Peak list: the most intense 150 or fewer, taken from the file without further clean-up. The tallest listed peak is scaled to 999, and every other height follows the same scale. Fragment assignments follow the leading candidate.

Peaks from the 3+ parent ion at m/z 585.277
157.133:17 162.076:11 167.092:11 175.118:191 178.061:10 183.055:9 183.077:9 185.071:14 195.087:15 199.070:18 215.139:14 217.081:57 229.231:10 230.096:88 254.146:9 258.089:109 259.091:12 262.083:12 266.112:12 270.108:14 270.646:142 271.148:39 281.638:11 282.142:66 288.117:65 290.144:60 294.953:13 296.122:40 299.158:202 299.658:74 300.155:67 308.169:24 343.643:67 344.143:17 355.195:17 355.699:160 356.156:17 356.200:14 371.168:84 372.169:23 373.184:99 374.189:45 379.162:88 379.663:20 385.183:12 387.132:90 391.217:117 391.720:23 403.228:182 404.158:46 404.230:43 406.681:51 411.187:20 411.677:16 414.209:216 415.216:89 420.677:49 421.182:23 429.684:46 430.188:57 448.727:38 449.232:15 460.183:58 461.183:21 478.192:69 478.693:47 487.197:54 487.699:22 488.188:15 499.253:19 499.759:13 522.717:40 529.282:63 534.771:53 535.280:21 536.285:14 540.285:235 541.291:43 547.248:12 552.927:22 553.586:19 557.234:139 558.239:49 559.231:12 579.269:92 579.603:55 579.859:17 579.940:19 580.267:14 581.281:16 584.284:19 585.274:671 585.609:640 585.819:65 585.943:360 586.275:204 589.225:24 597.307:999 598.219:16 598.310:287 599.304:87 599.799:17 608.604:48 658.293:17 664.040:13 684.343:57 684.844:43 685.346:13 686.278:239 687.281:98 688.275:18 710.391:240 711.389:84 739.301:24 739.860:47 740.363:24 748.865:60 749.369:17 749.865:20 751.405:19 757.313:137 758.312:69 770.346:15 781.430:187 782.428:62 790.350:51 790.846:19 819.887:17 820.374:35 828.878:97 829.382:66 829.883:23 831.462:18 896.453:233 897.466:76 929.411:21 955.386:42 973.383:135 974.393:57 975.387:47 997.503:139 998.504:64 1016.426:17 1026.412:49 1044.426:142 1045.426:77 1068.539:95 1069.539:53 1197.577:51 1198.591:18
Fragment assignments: 597.307 [y5], 585.274 [precursor^3+], 585.609 [precursor^3+ 13C], 585.943 [precursor^3+ 13C2], 598.310 [y5 13C], 710.391 [y6], 686.278 [b5], 540.285 [y4], 896.453 [y8], 586.275 [precursor^3+ 13C3], 299.158 [y5^2+], 175.118 [y1], 781.430 [y7], 403.228 [y3], 355.699 [y6^2+], 270.646 [y4^2+], 1044.426 [b9], 557.234 [b4], 997.503 [y9], 757.313 [b6], 973.383 [b8], 391.217 [y7^2+], 258.089 [b2], 687.281 [b5 13C], 828.878 [y14^2+], 1068.539 [y10], 387.132 [b3], 230.096 [a2], 379.162 [b6^2+], 711.389 [y6 13C], 1045.426 [b9 13C], 299.658 [y5^2+ 13C], 758.312 [b6 13C], 478.192 [b8-H2O^2+], 300.155 [int(EK(ac))], 343.643 [b5^2+], 282.142 [int(EK(ac)-H2O)], 829.382 [y14^2+ 13C], 288.117 [int(ATD)], 998.504 [y9 13C], 782.428 [y7 13C], 290.144 [y2], 748.865 [y13^2+], 460.183 [int(C(cam)EK(ac))], 217.081 [int(TD)], 974.393 [b8 13C], 684.343 [y12^2+], 487.197 [b8^2+], 534.771 [y10^2+], 1069.539 [y10 13C], 1197.577 [y11], 790.350 [b14^2+], 420.677 [b7-H2O^2+], 558.239 [b4 13C], 1026.412 [b9-H2O], 739.860 [y13-H2O^2+], 478.693 [b8-H2O^2+ 13C], 429.684 [b7^2+], 404.230 [y3 13C], 684.844 [y12^2+ 13C], 541.291 [y4 13C], 955.386 [b8-H2O], 522.717 [b9^2+], 271.148 [y4^2+ 13C], 448.727 [y8^2+], 820.374 [y14-NH3^2+], 589.225 [int(C(cam)EK(ac)E)], 740.363 [y13-H2O^2+ 13C], 739.301 [b6-H2O], 308.169 [int(IGH)], 421.182 [b7-H2O^2+ 13C], 391.720 [y7^2+ 13C], 829.883 [y14^2+ 13C2], 487.699 [b8^2+ 13C], 552.927 [y14^3+], 461.183 [int(C(cam)EK(ac)) 13C], 749.865 [y13^2+ 13C2], 379.663 [b6^2+ 13C], 790.846 [b14^2+ 13C], 499.253 [y9^2+], 199.070 [int(TD-H2O)], 749.369 [y13^2+ 13C], 344.143 [b5^2+ 13C], 1016.426 [a9], 449.232 [y8^2+ 13C], 195.087 [int(GH)], 356.200 [y6^2+ 13C], 270.108 [int(ATD-H2O)], 685.346 [y12^2+ 13C2], 259.091 [b2 13C], 167.092 [int(GH-CO)]
Shortlist:
1. PC(cam)EK(ac)EATDAIGHLDR - fairly confident, 90%
2. (ac)-PC(cam)EKEATDAIGHLDR - doubtful, 5%
Mods: carbamidomethylation on C2 and acetylation on K4 | Chemical formula: C72H116N22O27S | Monoisotopic mass: 1752.8101 Da | Matched intensity: 83% | Backbone bonds with an ion: 14 of 14 | Protein's organism: Homo sapiens | Measured neutral mass: 1752.809 Da | Residues whose order the peaks leave open: none

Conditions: Sample species: Homo sapiens. Sample conditions: run type: fraction series; strain: Jurkat; material: cell lysate; extract: ubiquitinated peptides (COFRADIC enrichment); method: Q Exactive. The peptide ions were fragmented by HCD.